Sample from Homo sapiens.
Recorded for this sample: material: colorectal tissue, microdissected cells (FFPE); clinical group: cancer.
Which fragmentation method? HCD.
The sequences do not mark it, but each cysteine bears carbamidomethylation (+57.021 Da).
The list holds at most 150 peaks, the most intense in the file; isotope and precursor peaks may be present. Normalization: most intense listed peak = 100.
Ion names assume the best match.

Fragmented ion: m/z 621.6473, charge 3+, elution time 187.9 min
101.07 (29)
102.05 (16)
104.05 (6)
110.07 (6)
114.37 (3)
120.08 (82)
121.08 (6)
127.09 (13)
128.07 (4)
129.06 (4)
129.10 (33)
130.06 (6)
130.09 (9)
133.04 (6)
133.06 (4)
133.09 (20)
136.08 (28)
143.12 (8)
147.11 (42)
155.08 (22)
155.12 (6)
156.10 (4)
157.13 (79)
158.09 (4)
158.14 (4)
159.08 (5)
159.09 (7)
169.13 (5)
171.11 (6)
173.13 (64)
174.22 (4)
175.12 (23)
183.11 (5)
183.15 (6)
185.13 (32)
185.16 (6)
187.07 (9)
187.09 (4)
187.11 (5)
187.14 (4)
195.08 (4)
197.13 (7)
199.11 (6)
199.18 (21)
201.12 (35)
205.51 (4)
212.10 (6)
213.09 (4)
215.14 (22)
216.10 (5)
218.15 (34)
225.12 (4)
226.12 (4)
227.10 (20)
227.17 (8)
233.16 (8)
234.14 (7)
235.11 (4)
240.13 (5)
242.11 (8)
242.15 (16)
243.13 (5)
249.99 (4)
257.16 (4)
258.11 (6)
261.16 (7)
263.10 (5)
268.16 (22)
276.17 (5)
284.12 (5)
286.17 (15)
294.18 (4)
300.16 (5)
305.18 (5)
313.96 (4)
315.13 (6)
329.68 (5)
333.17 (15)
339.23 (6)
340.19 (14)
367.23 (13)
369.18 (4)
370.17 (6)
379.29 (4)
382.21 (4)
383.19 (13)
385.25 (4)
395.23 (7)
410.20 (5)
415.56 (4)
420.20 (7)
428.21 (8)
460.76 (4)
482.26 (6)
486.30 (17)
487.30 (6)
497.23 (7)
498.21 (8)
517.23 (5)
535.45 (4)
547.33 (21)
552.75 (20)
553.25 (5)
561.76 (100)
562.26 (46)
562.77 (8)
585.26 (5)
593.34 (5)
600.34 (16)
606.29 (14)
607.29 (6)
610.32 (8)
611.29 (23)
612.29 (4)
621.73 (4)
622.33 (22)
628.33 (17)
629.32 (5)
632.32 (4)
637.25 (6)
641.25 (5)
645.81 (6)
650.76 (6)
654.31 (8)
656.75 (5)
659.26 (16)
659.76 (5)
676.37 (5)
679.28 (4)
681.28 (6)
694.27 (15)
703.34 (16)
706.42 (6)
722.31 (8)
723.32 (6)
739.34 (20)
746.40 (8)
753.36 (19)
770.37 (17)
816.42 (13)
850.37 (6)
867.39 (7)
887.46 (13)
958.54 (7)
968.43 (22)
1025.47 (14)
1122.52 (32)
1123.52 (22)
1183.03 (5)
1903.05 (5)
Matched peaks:
147.11 y1 +K
234.14 y2 +S
305.18 y3 +A
420.20 y4 +D
606.29 y5 +W
753.36 y6 +F
968.43 y8 +SQ
1025.47 y9 +G
1122.52 y10 +P
561.76 y10^2+
703.34 y13^2+ +GLI
201.12 b2 +SL
628.33 b6
129.10 y1-H2O
130.09 y1-NH3
552.75 y10-H2O^2+
183.11 b2-H2O
497.23 b5-H2O
498.21 b5-NH3
610.32 b6-H2O
611.29 b6-NH3
173.13 a2
600.34 a6
242.11 internal PGS
268.16 internal IPG
300.16 internal EGL
315.13 internal QEG
370.17 internal PGSQ
428.21 internal LQEG
101.07 imm(Q)
102.05 imm(E)
120.08 imm(F)
159.09 imm(W)
121.08 imm(F) M+1
553.25 y10-H2O^2+ M+1
562.26 y10^2+ M+1
562.77 y10^2+ M+2
607.29 y5 M+1
612.29 b6-NH3 M+1
Likeliest peptide: SLQEGLIPGSQFWDASK (near certain)
Modified residues: none | Elemental formula: C84H127N21O27 | Bonds covered: 12 of 16 | Protein match: DNA mismatch repair protein Msh6 (MSH6, P52701) | Neutral mass: 1861.920 Da | Residues the ladder does not order: S1-L2, Q3-E4, G5-L6, S10-Q11